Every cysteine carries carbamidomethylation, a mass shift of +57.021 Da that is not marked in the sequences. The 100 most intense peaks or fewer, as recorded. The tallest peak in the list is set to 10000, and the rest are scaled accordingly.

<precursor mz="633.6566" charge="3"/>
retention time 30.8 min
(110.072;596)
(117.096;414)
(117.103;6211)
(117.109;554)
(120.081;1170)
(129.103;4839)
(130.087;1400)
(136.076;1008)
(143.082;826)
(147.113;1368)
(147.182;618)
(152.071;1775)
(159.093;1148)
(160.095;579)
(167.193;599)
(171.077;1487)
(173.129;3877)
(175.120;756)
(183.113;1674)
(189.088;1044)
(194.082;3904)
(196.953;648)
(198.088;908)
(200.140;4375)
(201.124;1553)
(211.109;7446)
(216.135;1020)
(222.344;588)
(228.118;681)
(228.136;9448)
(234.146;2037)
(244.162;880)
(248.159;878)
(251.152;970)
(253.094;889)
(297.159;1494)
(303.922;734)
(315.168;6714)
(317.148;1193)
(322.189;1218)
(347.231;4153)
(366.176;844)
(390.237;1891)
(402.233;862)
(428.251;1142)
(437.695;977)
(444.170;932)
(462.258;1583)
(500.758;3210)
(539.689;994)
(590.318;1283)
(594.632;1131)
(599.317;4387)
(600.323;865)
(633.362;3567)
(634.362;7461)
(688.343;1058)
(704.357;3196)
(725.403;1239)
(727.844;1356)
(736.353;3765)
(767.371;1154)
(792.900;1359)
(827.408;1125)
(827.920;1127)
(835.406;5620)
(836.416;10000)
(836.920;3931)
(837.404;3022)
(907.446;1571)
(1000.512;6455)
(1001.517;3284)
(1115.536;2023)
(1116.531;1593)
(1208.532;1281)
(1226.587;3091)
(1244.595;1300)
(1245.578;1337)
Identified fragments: y1 147.113 | y2 234.146 | y3 347.231 | y4 462.258 | y5 599.317 | y9 1000.512 | y9++ 500.758 | y10 1115.536 | y13++ 736.353 | y14++ 792.900 | y15++ 836.416 | b2 228.136 | b3 315.168 | b4 428.251 | y1-H2O 129.103 | y1-NH3 130.087 | y2-H2O 216.135 | y13-NH3++ 727.844 | y15-H2O++ 827.408 | b2-NH3 211.109 | b3-H2O 297.159 | a2 200.140 | internal SL-CO 173.129 | internal SL-H2O 183.113 | internal SL 201.124 | internal HD 253.094 | internal HDL 366.176 | imm H 110.072 | y5 M+1 600.323 | y15++ M+1 836.920 | y9 M+1 1001.517 | y10 M+1 1116.531
Possible sequences: {"VQSLNIEN(deam)GSEKHDLSK": 0.99}
Modified residues: deamidation on N8 | Formula: C79H131N23O31 | Precursor mass error: +5.2 ppm | Species: Homo sapiens | Precursor neutral mass: 1897.948 Da | Order not fixed by the main ion series: V1-Q2, N5-E7, G9-K12

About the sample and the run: This sample is of Homo sapiens origin. Proteins were cut into peptides with trypsin. Ions fragmented via HCD.